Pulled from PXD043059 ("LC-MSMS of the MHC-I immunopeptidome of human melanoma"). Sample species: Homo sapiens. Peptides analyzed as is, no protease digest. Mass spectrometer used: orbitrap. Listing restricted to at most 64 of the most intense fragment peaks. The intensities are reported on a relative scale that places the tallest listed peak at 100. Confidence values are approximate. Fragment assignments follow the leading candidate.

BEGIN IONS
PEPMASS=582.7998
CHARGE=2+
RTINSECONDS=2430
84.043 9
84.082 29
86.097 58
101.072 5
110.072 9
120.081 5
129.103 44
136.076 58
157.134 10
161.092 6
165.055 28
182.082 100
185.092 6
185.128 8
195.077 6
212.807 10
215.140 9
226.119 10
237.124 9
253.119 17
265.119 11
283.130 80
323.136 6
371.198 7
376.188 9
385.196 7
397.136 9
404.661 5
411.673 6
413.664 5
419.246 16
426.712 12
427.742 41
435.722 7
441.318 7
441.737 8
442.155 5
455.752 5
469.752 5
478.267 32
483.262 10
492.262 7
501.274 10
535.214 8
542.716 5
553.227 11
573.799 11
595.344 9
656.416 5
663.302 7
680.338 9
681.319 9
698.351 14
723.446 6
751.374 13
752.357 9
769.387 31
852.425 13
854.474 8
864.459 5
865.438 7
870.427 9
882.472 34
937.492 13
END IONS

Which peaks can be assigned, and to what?
ion	m/z
y1	182.082
y2	283.130
y5	595.344
y6	723.446
y7++	419.246
b4	442.155
b6	698.351
b7	769.387
b7++	385.196
b8	882.472
b8++	441.737
b9++	492.262
y2-H2O	265.119
b2-H2O	195.077
b5-NH3	553.227
b6-H2O	680.338
b6-NH3	681.319
b7-H2O	751.374
b7-NH3	752.357
b7-H2O++	376.188
b8-H2O	864.459
b8-NH3	865.438
b9-H2O++	483.262
a1	84.043
a2	185.092
a8	854.474
p-H2O++	573.799
internal AI-CO	157.134
internal AI	185.128
internal IT	215.140
internal KKAI	441.318
imm. K-NH3	84.082
imm. L/I	86.097
imm. Q	101.072
imm. Y	136.076

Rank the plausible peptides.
{"[-17.0265]-QTDNKKAITY": 0.99}

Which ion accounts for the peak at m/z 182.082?
m/z: 182.082 | Ion: y1 | Description: the last residue (Y), charge 1+

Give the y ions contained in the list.
y1, y2, y5, y6 and y7.